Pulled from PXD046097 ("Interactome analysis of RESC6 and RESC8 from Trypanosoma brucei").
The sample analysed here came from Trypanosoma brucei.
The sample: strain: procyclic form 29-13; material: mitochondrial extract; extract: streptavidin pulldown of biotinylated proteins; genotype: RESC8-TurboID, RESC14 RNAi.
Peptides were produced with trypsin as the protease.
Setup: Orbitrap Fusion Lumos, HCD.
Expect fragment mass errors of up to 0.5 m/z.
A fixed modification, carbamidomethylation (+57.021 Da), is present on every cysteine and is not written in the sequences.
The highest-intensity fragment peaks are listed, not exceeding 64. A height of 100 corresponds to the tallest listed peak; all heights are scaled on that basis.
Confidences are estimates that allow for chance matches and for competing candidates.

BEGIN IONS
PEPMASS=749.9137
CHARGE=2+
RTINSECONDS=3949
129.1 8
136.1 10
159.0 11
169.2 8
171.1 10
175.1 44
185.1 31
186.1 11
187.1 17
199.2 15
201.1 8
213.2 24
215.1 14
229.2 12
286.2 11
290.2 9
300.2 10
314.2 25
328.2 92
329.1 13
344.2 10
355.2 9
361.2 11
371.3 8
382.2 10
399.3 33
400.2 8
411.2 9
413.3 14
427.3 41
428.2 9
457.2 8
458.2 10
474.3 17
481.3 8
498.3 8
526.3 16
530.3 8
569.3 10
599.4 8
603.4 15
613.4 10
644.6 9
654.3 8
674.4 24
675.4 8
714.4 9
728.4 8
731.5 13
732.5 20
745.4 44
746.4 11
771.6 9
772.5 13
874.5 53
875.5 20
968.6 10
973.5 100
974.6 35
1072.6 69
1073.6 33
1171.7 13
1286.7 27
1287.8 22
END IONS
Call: VLDVVVEAAEIADR
Match confidence: 0.99
Alternative assignments: none
Precursor mass error: +6.0 ppm; Share of listed intensity explained: 69%; Cleavages seen: 12 of 13; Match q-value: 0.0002; Organism: Trypanosoma brucei; Precursor neutral mass: 1497.813 Da; Stretches of unproven order: V1-L2
What each peak is: 175.1 y(1) | 185.1 a(2) | 213.2 b(2) | 290.2 y(2) | 300.2 a(3) | 328.2 b(3) | 344.2 y(3)-NH3 | 361.2 y(3) | 399.3 a(4) | 427.3 b(4) | 428.2 b(4) iso1 | 457.2 y(4)-NH3 | 474.3 y(4) | 498.3 a(5) | 526.3 b(5) | 603.4 y(5) | 674.4 y(6) | 675.4 y(6) iso1 | 728.4 y(7)-NH3 | 745.4 y(7) | 746.4 y(7) iso1 | 874.5 y(8) | 875.5 y(8) iso1 | 973.5 y(9) | 974.6 y(9) iso1 | 1072.6 y(10) | 1073.6 y(10) iso1 | 1171.7 y(11) | 1286.7 y(12) | 1287.8 y(12) iso1